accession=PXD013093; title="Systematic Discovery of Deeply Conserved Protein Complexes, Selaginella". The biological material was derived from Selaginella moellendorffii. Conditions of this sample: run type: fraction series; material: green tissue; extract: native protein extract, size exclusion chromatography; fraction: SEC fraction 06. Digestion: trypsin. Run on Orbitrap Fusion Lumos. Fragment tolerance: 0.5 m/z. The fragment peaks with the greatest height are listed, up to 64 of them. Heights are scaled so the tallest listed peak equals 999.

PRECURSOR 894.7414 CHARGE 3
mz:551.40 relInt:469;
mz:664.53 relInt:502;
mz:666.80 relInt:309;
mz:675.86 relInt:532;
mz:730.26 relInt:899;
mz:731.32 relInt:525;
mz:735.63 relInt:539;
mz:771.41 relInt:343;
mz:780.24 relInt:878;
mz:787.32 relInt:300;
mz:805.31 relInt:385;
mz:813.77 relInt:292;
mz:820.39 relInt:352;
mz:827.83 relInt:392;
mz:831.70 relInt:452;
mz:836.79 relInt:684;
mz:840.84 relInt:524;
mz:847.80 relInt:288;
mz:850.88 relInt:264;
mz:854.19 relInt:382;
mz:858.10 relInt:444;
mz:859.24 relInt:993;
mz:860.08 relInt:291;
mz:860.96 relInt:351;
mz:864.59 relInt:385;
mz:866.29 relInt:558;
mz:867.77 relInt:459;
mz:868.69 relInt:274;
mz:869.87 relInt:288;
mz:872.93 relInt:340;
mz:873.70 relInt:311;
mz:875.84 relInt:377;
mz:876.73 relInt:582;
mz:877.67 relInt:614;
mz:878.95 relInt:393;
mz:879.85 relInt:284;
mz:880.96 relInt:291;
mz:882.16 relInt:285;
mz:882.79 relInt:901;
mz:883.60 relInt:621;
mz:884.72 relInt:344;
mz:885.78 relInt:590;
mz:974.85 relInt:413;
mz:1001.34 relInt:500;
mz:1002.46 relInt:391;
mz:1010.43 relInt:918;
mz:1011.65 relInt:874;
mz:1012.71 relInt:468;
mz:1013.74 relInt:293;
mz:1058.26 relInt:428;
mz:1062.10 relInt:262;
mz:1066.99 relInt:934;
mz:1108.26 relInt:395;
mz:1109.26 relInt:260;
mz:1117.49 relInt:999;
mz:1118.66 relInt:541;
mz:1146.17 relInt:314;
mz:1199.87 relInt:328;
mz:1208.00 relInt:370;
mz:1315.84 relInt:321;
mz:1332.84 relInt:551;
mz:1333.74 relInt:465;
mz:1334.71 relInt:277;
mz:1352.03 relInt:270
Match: ELDDDREESQDPEIEFAITGVM(ox)K - 0.90
PTMs: oxidation on M22; Formula: C112H176N28O46S; Calculated mass: 2681.2014 Da; Cleavages seen: 7 of 22
Fragment assignments: y5 (551.40); y6 (664.53); y7 (735.63); b13++ (780.24); b14++ (836.79); y8 (882.79); y8 M+1 (883.60); b16++ (974.85); b19++ (1117.49)